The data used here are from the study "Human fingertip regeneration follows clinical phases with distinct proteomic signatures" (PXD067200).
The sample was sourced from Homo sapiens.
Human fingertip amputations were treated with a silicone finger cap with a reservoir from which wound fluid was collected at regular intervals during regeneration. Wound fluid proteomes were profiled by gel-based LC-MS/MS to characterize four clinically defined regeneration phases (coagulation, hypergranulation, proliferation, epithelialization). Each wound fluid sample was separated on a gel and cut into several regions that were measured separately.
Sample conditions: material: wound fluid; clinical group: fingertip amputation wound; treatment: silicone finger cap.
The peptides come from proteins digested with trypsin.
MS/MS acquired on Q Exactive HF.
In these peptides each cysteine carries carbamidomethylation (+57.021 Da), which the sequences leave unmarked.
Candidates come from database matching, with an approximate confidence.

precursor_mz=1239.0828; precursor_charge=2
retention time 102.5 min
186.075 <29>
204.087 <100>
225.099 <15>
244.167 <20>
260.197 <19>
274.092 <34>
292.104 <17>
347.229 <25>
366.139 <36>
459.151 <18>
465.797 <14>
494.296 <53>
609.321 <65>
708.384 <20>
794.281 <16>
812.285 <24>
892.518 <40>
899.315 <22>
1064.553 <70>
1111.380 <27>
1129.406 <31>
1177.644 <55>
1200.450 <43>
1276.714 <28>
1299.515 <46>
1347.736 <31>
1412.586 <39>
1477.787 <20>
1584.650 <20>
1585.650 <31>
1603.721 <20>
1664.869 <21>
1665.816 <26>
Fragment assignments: 892.52 [y7], 1064.55 [y9], 1177.64 [y10], 1347.74 [y12], 1585.65 [b14]
Best hit: EFGFLCDCTVAIGDVYFKAHK
Posterior probability: 60%
Observed mass: 2476.151 Da